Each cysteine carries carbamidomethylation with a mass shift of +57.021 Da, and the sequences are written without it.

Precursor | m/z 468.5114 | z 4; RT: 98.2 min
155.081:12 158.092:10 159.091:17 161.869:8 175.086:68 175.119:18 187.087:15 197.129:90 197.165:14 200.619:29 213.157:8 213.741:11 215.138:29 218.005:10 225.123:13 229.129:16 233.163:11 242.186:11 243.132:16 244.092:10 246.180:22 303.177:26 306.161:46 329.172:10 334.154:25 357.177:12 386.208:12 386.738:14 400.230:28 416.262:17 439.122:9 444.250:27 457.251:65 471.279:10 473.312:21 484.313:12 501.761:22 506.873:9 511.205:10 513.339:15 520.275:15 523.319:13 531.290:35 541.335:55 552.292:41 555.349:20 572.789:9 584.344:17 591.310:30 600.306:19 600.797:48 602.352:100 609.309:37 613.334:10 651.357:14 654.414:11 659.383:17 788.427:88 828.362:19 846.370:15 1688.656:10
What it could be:
#1 KILEGLNTDDLKDLQR: confident, 99%
Modifications: none | Calculated monoisotopic mass: 1870.0160 Da
Peak labels: y1-NH3+ 158.09, y1+ 175.12, b2+ 242.19, y2+ 303.18, internal-DLQ 357.18, y6++ 386.74, y3+ 416.26, y7++ 444.25, b4+ 484.31, y8++ 501.76, a5+ 513.34, b5-H2O+ 523.32, y4+ 531.29, b5+ 541.34, y9++ 552.29, y10-H2O++ 600.31, y10-NH3++ 600.80, y10++ 609.31, b6+ 654.41, y5+ 659.38

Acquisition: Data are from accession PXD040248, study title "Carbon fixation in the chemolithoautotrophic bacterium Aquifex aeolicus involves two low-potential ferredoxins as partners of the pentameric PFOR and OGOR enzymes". This one is from Aquifex aeolicus. Conditions of this sample: strain: VF5; material: cells; medium: SME mineral medium with H2/CO2 and thiosulfate; time: late exponential phase; extract: soluble fraction. Digestion: trypsin. These are HCD spectra acquired on Q Exactive.